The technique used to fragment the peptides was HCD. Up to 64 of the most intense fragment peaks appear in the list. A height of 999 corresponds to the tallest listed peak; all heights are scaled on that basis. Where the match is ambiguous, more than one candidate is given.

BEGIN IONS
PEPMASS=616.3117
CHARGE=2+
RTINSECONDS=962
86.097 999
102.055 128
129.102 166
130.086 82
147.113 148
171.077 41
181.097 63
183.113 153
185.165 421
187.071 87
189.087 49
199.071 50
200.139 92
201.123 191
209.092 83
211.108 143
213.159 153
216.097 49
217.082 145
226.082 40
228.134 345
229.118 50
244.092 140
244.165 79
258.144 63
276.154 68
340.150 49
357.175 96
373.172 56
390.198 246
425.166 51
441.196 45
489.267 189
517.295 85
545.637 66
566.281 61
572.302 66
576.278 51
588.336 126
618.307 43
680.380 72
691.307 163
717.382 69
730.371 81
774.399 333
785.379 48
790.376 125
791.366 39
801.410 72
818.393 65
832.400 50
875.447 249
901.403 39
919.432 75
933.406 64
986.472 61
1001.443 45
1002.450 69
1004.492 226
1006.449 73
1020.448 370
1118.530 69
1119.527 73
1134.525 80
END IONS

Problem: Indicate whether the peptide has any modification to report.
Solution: None.

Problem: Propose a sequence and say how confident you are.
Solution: LNETGEVVNEK
Confidence in the match: very strong

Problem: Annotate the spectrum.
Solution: 86.097 imm(L/I), 102.055 imm(E), 129.102 y1-H2O+, 130.086 y1-NH3+, 147.113 y1+, 187.071 int GE, 200.139 a2+, 201.123 int EV-CO, 211.108 b2-NH3+, 216.097 int NE-CO, 226.082 int NE-H2O, 228.134 b2+, 229.118 int EV, 244.092 int NE, 258.144 y2-H2O+, 276.154 y2+, 340.150 b3-NH3+, 357.175 b3+, 373.172 y3-NH3+, 390.198 y3+, 441.196 b4-NH3+, 489.267 y4+, 588.336 y5+, 717.382 y6+, 774.399 y7+, 875.447 y8+, 986.472 y9-H2O+, 1004.492 y9+, 1118.530 y10+, 1119.527 y10+ 13C

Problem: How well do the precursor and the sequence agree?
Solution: m/z (calc) = 616.3119; error = -0.3 ppm.

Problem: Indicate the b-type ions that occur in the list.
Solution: b2 and b3.